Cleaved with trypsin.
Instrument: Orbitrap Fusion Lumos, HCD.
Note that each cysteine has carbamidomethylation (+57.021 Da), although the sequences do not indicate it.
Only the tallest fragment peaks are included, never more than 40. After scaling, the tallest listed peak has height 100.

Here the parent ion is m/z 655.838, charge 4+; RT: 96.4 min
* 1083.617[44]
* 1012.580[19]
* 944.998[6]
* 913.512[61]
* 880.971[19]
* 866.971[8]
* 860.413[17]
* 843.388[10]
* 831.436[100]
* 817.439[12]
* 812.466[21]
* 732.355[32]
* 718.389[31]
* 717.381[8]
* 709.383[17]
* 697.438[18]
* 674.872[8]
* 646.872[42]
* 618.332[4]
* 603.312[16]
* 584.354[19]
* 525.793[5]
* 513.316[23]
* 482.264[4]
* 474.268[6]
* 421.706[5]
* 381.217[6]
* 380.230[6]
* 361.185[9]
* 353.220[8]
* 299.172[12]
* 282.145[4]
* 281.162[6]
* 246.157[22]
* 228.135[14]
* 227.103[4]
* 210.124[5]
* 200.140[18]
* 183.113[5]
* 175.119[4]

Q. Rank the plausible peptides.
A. LDSLRPRPDNALSPEVQEEIDAR
Est. probability: 99%
Next best: none

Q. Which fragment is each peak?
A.
- 175.119: y1
- 200.140: int(VQ-CO)
- 227.103: int(PE)
- 228.135: int(VQ)
- 246.157: y2
- 299.172: int(NAL)
- 361.185: y3
- 421.706: y7-H2O++
- 474.268: y4
- 525.793: b9++
- 603.312: y5
- 618.332: b11++
- 674.872: b12++
- 709.383: b13-H2O++
- 718.389: b13++
- 732.355: y6
- 831.436: b15++
- 860.413: y7
- 880.971: b16++
- 944.998: b17++

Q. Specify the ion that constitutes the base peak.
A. That's b15++ at m/z 831.436, in other words the first 15 residues (LDSLRPRPDNALSPE), charge 2+.

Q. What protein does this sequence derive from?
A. Cytochrome c oxidase polypeptide VIIc (CELE_F29B9.11, Q9GYI1), residues 60 to 82.

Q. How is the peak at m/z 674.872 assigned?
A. Peak m/z 674.872 -> b12++: the first 12 residues (LDSLRPRPDNAL), charge 2+.

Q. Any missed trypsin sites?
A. None were missed.